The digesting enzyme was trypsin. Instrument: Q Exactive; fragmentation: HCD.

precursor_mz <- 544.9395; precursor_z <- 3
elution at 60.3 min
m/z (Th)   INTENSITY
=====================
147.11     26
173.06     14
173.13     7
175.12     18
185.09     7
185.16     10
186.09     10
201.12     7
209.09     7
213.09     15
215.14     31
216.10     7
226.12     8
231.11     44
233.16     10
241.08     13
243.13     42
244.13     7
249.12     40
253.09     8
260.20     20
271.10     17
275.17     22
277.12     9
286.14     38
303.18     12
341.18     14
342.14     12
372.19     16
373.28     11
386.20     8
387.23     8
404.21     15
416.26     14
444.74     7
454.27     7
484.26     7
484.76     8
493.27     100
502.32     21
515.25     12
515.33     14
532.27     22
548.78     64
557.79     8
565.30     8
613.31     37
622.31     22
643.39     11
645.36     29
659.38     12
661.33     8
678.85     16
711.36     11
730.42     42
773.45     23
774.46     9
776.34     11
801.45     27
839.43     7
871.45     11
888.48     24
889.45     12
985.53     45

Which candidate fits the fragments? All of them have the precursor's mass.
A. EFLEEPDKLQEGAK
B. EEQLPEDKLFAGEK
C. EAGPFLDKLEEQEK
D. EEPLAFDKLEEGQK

The answer is EFLEEPDKLQEGAK, option A. Ion types: b and y; matched: 15 for A, 2 for B, 2 for C and 2 for D.

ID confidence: 90%
Fragment annotation:
- y1, 147.11
- y3, 275.17
- y4, 404.21
- y5, 532.27
- y6, 645.36
- y7, 773.45
- y7 2+, 387.23
- y8, 888.48
- y8 2+, 444.74
- y9, 985.53
- y9 2+, 493.27
- y10 2+, 557.79
- y11 2+, 622.31
- y12 2+, 678.85
- b2, 277.12
- y2-NH3, 201.12
- y4-H2O, 386.20
- y5-NH3, 515.25
- y8-NH3, 871.45
- y9-H2O 2+, 484.26
- y9-NH3 2+, 484.76
- y10-H2O 2+, 548.78
- y11-H2O 2+, 613.31
- b3-H2O, 372.19
- a2, 249.12
- internal-PD-CO, 185.09
- internal-PD, 213.09
- internal-LE-CO, 215.14
- internal-LE, 243.13
- internal-DK, 244.13
- internal-PDK, 341.18
- internal-PDKL, 454.27
- internal-PDKLQE, 711.36